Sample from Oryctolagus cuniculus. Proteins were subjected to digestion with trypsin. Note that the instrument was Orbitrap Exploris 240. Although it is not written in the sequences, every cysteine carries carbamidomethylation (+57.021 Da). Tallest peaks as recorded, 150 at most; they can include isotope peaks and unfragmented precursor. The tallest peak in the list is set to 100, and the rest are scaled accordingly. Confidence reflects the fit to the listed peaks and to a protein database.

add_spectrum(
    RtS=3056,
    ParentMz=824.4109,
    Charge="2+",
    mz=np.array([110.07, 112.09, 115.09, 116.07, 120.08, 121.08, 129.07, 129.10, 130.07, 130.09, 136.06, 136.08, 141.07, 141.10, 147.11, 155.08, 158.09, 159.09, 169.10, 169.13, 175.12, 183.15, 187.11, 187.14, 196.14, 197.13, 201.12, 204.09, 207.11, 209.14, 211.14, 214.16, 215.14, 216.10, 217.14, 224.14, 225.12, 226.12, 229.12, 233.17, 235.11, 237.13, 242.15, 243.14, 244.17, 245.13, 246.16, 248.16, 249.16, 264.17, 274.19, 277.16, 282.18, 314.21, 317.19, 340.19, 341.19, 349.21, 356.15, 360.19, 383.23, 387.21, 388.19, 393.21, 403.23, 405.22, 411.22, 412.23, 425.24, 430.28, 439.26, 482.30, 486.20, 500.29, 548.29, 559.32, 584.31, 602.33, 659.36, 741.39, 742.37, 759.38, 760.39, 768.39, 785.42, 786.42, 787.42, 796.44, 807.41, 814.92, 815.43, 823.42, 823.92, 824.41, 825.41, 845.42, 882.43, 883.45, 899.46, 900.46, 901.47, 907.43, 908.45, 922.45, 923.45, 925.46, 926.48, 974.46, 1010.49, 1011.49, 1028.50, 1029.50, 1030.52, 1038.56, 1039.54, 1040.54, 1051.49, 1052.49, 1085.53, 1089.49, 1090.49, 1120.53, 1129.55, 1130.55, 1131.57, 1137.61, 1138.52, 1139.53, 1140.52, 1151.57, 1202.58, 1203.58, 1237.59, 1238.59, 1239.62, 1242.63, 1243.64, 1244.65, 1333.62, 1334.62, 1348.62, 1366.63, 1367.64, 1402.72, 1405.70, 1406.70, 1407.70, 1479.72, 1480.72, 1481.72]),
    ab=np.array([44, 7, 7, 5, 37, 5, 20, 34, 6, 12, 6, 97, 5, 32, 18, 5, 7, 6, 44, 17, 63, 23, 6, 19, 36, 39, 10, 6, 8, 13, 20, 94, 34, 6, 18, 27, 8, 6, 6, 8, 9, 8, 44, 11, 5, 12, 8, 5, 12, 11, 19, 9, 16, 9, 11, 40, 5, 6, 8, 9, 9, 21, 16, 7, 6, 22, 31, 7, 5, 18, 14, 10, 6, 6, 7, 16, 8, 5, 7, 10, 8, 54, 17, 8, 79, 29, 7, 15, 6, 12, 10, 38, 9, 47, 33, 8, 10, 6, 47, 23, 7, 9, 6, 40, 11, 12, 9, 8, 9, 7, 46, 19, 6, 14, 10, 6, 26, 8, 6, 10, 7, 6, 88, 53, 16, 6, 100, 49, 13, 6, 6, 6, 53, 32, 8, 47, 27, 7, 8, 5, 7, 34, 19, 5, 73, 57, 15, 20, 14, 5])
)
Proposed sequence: APLEVSEYPCVEVR
Estimated probability: 90%
Not ruled out: nothing close
PTMs: only the fixed ones
Explained intensity: 32%
Bonds covered: 10 of 13
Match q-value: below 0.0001
Protein: Ankyrin 2 (ANK2, A0A5F9CNS6)
Residues: 1583-1596
Protein's organism: Oryctolagus cuniculus
Precursor neutral mass: 1646.807 Da
Fragment annotation: 112.09 Imm-R-17, 136.08 Imm-Y, 141.10 a2, 158.09 y1-17, 169.10 b2, 175.12 y1, 264.17 b3-18, 274.19 y2, 282.18 b3, 340.19 int(PLE), 341.19 int(PLE) iso1, 383.23 a4, 393.21 b4-18, 403.23 y3, 411.22 b4, 412.23 b4 iso1, 439.26 int(PLEV), 486.20 int(PCVE), 759.38 y6, 760.39 y6 iso1, 922.45 y7, 923.45 y7 iso1, 1051.49 y8, 1052.49 y8 iso1, 1138.52 y9, 1139.53 y9 iso1, 1140.52 y9 iso2, 1237.59 y10, 1238.59 y10 iso1, 1348.62 y11-18, 1366.63 y11, 1367.64 y11 iso1, 1479.72 y12, 1480.72 y12 iso1, 1481.72 y12 iso2
Probably co-isolated: QIYLTENPEEIAAR (2+, m/z 823.92): 242.15 b2, 246.16 y2, 317.19 y3, 405.22 b3, 430.28 y4, 559.32 y5, 785.42 y7, 899.46 y8, 1028.50 y9, 1129.55 y10, 1242.63 y11, 1405.70 y12